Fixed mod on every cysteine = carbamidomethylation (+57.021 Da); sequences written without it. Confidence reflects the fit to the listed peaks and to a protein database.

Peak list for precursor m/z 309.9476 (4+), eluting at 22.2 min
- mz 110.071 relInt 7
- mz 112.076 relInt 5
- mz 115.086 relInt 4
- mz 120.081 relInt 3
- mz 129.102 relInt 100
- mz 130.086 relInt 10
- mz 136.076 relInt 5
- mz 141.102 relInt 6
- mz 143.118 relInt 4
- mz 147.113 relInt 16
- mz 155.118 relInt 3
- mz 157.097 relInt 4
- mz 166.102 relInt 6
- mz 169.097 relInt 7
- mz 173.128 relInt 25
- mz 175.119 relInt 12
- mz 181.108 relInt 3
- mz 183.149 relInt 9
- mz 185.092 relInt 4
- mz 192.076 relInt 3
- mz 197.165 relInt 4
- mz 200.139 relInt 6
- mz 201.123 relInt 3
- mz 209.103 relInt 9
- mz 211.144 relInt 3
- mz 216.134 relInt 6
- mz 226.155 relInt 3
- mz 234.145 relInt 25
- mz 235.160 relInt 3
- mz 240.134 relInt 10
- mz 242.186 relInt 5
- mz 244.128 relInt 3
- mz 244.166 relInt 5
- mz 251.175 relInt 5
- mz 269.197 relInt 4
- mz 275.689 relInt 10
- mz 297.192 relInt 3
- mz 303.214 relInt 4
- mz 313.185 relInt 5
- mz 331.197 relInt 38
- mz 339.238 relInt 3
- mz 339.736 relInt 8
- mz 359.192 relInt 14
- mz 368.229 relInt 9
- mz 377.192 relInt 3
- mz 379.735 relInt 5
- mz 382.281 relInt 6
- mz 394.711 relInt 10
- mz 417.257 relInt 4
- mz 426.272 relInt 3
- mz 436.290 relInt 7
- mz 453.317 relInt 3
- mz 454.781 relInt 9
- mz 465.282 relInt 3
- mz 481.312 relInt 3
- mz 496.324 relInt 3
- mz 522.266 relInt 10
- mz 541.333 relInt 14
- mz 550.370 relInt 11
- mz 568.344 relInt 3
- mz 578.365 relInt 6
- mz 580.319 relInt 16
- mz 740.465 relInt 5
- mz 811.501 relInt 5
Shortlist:
- SLKPAAKPLPSK - very high
Molecular formula: C57H101N15O15; Precursor error: +0.9 ppm; Backbone bonds with an ion: 9 of 11; Measured neutral mass: 1235.761 Da
Peak annotations:
147.113 y1+ +K
234.145 y2+ +S
331.197 y3+ +P
166.102 y3++
541.333 y5+ +PL
740.465 y7+ +AK
811.501 y8+ +A
454.781 y9++ +P
201.123 b2+ +SL
426.272 b4+ +KP
568.344 b6+ +AA
129.102 y1-H2O+
130.086 y1-NH3+
216.134 y2-H2O+
313.185 y3-H2O+
157.097 y3-H2O++
173.128 a2+
240.134 PAA internal
297.192 KPA internal
339.238 LKP internal
368.229 KPAA internal
436.290 KPLP internal
465.282 PAAKP internal
578.365 PAAKPL internal

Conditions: The sample derives from Homo sapiens. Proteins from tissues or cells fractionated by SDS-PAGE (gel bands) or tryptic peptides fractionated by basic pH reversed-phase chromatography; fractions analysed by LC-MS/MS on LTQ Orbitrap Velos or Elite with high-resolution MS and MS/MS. Fragmented using HCD.